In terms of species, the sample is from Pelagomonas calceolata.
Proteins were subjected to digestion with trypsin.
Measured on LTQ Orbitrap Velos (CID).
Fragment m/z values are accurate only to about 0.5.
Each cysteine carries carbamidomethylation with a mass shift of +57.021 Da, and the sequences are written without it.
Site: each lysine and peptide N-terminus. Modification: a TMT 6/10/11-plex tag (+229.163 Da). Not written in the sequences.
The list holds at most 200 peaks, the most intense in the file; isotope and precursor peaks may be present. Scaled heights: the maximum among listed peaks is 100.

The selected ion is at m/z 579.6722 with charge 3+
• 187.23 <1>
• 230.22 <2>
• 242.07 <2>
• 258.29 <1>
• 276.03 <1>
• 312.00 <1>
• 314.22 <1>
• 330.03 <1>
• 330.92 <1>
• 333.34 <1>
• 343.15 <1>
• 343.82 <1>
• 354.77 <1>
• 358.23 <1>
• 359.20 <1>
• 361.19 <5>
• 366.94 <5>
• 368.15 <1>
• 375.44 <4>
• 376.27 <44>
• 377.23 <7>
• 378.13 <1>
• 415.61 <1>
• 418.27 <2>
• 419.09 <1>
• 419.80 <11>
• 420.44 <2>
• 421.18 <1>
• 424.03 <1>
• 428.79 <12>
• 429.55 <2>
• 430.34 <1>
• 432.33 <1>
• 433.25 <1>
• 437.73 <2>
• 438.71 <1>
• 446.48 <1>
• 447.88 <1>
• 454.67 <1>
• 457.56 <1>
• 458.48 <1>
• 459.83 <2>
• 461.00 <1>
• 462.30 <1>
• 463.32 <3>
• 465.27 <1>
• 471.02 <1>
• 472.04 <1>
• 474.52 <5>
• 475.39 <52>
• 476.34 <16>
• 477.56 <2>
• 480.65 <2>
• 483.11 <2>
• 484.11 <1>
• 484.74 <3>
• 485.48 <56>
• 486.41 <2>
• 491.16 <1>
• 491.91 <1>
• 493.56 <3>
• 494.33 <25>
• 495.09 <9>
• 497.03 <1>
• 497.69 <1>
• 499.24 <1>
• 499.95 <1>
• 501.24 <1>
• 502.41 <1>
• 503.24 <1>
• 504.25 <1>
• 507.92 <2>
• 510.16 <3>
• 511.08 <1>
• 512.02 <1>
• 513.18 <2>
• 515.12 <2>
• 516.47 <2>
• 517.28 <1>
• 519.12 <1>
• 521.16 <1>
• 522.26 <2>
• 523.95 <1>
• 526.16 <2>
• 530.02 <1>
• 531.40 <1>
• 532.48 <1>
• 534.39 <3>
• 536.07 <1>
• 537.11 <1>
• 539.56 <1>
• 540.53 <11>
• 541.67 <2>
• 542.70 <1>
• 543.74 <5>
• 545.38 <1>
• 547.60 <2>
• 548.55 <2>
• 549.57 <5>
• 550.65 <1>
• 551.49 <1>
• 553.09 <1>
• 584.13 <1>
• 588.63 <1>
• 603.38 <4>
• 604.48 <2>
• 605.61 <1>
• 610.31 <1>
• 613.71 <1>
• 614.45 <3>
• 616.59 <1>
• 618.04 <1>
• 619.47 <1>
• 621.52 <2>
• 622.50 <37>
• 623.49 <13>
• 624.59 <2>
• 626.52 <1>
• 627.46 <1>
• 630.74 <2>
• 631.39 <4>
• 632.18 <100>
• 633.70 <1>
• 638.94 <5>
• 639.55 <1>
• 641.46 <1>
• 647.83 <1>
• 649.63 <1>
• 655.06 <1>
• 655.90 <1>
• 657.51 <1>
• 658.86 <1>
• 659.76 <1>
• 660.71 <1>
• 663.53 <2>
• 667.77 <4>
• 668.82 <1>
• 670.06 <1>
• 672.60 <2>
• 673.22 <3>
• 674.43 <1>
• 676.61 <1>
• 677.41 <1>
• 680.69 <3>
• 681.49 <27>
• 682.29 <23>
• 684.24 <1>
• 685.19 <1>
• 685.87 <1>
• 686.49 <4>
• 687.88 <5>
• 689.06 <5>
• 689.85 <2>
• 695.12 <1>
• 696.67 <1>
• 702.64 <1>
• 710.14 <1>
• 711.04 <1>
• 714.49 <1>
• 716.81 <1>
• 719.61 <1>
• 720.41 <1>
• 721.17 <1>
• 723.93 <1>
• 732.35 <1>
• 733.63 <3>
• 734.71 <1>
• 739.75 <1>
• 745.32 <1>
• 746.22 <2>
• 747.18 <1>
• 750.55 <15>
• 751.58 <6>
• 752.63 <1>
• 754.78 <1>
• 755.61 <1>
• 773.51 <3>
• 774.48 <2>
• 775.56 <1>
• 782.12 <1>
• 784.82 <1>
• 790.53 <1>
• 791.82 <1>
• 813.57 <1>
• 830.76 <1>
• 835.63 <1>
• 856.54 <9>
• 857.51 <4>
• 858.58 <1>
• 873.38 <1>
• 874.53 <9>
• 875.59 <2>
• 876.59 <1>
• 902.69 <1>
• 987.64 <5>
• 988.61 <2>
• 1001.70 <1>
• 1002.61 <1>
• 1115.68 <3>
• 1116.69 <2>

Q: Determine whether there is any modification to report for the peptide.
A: No modification to report.

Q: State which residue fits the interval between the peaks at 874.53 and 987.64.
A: Gap: 113.11 | Match: leucine or isoleucine (L/I) | Residue mass: 113.08

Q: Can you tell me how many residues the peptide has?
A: It has 11 residues.

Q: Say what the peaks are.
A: 361.19 (b1), 376.27 (y1), 377.23 (y1 13C), 428.79 (b6-H2O++), 475.39 (y2), 476.34 (y2 13C), 485.48 (b7-H2O++), 494.33 (b7++), 622.50 (y3), 623.49 (y3 13C), 632.18 (b9++), 681.49 (b10++), 686.49 (b4), 689.06 (y10++), 750.55 (y4), 751.58 (y4 13C), 773.51 (b5), 774.48 (b5 13C), 856.54 (b6-H2O), 857.51 (b6-H2O 13C), 874.53 (b6), 875.59 (b6 13C), 987.64 (b7), 988.61 (b7 13C), 1115.68 (b8), 1116.69 (b8 13C)

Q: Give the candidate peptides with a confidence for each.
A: MPDLSTLQFVK [high]

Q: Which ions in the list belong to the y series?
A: y1, y2, y3, y4 and y10.

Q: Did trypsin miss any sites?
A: No.

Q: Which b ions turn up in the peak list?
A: b1, b4, b5, b6, b7, b8, b9 and b10.